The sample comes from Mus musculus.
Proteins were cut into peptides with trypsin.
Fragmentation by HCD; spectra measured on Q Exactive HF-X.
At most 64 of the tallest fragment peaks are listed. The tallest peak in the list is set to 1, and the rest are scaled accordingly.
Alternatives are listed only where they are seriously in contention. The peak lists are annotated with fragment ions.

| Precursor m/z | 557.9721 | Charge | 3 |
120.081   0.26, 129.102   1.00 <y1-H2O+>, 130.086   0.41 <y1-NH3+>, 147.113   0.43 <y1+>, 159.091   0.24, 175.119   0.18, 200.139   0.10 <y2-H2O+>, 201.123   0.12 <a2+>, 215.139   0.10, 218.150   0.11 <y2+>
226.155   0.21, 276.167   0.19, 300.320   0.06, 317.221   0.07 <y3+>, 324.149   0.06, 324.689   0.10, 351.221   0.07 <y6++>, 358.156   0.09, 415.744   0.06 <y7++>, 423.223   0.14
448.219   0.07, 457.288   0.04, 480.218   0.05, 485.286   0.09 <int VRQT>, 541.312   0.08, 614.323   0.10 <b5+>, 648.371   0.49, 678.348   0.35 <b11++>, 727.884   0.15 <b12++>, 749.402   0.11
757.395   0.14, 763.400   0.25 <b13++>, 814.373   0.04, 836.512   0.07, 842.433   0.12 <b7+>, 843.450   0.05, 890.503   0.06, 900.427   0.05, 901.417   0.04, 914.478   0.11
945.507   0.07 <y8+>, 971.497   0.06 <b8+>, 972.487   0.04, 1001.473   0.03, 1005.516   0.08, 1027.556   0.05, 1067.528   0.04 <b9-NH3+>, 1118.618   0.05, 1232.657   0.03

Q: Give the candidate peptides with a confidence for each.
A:
* EVRQTLDELRDVAK	secure